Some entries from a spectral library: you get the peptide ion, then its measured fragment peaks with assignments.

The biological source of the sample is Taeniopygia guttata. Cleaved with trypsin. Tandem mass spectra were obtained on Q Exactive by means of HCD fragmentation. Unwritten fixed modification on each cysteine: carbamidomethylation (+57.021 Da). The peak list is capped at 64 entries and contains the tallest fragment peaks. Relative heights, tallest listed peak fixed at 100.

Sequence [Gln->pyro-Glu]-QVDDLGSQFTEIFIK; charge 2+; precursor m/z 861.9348
120.081;93%[immonium F] 129.102;58%[y1-18] 130.065;14% 130.086;34%[y1-17] 136.076;62% 143.117;14% 147.113;68%[y1] 155.118;13%
159.091;15% 169.097;13% 171.113;26% 173.129;31% 175.119;45% 178.053;17% 183.113;52%[a2] 185.164;20%
197.129;14% 199.107;16% 199.180;42% 200.139;50% 201.124;51% 204.134;14% 211.108;31%[b2] 213.088;19%
213.159;17% 214.118;16% 215.139;14% 216.097;18% 227.175;44% 228.134;46% 230.077;19% 231.060;35%
233.163;13% 235.107;17% 242.149;15% 260.197;23%[y2] 261.158;14% 270.144;13% 274.186;13% 300.191;15%
326.134;37%[b3] 340.260;19% 343.160;14% 390.177;13% 395.155;30% 407.266;46%[y3] 413.164;20%[a4] 423.148;15%[b4-18]
441.161;100%[b4] 520.350;21%[y4] 526.253;20%[a5] 547.277;13% 554.242;19%[b5] 570.284;14% 611.265;22%[b6] 662.320;13%
687.353;15% 750.432;16%[y6] 777.372;17% 890.454;18% 897.506;25%[y7] 1025.554;14%[y8] 1112.583;14%[y9] 1169.620;47%[y10]
Conf.: 0.99

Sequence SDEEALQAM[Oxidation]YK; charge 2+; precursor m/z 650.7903
100.076;15% 101.071;68%[immonium Q] 102.056;46%[immonium E] 105.066;10% 110.062;8% 110.072;56% 115.050;20% 115.087;10%
120.081;18% 128.082;16% 129.066;9% 129.102;73%[y1-18] 130.086;35%[y1-17] 136.042;10% 143.081;16% 143.118;21%
147.113;57%[y1] 157.060;68% 171.113;19% 173.091;17% 173.128;10% 175.071;38%[a2] 175.119;16% 178.050;17%
185.093;12% 185.128;19% 185.165;55% 188.101;13% 198.089;15% 200.102;13% 201.123;14% 203.066;100%[b2]
213.159;21% 216.099;13% 226.119;17% 241.084;12% 242.150;46% 258.146;13% 259.092;12% 270.143;9%
284.126;10% 288.203;42% 310.175;11%[y2] 313.189;13%[int(ALQ)] 332.108;14%[b3] 341.218;20% 344.169;16% 345.150;99%
353.217;10% 391.301;9% 457.214;10%[y3] 528.241;13%[y4] 639.274;13%[y5-17] 656.308;11%[y5] 705.385;11% 769.393;16%[y6]
840.428;22%[y7] 841.442;10% 927.446;11% 1215.949;10%
Conf.: 0.99